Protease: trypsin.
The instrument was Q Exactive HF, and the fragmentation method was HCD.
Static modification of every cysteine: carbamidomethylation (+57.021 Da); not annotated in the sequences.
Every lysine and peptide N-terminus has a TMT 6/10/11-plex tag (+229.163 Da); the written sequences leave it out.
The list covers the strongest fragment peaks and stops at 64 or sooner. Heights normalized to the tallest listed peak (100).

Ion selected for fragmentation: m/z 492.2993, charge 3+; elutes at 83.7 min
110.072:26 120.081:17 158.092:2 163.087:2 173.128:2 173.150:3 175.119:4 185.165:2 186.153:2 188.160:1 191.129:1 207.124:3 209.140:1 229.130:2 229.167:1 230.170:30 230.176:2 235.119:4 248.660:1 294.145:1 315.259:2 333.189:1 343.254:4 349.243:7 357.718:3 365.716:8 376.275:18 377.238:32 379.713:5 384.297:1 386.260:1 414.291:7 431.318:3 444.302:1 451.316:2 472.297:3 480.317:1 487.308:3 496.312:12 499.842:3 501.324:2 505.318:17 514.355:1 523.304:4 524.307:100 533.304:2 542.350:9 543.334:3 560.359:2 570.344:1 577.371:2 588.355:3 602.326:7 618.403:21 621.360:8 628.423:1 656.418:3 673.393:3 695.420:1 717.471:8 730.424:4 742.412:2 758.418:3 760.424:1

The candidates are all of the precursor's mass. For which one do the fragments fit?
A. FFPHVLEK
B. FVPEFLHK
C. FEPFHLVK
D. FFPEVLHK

A: FFPHVLEK. Counting the matched b and y ions gives 9 for A, 2 for B, 2 for C and 4 for D.

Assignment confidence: 0.99
Fragment matches:
imm(H)	110.072
imm(F)	120.081
internal PH-CO	207.124
tag ion	230.170
internal PH	235.119
a1	349.243
y1	376.275
b1	377.238
b4++	379.713
y2-H2O	487.308
a2	496.312
y2	505.318
b2	524.307
y3	618.403
b3	621.360
y4	717.471
a4	730.424
b4	758.418